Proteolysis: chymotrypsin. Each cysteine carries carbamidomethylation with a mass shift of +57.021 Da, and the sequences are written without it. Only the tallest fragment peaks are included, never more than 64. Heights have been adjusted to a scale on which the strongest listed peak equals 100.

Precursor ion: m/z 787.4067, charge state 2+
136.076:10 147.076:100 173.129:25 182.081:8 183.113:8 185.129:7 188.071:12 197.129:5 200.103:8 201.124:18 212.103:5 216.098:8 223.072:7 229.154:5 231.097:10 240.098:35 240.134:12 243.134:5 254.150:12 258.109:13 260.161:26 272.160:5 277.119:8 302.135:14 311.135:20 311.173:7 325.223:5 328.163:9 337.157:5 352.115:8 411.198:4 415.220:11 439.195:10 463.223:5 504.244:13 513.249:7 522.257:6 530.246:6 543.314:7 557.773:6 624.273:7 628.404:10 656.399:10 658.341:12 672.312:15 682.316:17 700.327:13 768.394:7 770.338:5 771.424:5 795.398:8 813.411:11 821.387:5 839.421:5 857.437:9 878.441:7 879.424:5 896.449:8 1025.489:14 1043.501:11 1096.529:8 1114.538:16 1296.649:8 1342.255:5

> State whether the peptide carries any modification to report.
No.

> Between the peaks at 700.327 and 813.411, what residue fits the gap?
A difference of 113.084 is observed; it matches leucine or isoleucine (L/I), residue mass 113.084.

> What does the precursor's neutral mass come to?
The calculation (m/z − 1.00728) × 2 returns 1572.799 Da.

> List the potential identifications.
EQAQKDLTEAISIQ 0.99

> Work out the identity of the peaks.
mz,ion
147.08,y1 +Q
260.16,y2 +I
258.11,b2 +EQ
700.33,b6
813.41,b7 +L
1043.50,b9 +TE
522.26,b9(2+)
1114.54,b10 +A
557.77,b10(2+)
243.13,y2-NH3
240.10,b2-H2O
311.14,b3-H2O
439.20,b4-H2O
682.32,b6-H2O
795.40,b7-H2O
896.45,b8-H2O
1025.49,b9-H2O
513.25,b9-H2O(2+)
1096.53,b10-H2O
1296.65,b12-H2O
173.13,internal IS-CO
183.11,internal IS-H2O
185.13,internal AI
200.10,internal QA
201.12,internal IS
231.10,internal TE
254.15,internal AIS-H2O
272.16,internal AIS
302.14,internal TEA
328.16,internal QAQ
415.22,internal LTEA

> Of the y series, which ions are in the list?
y1 and y2.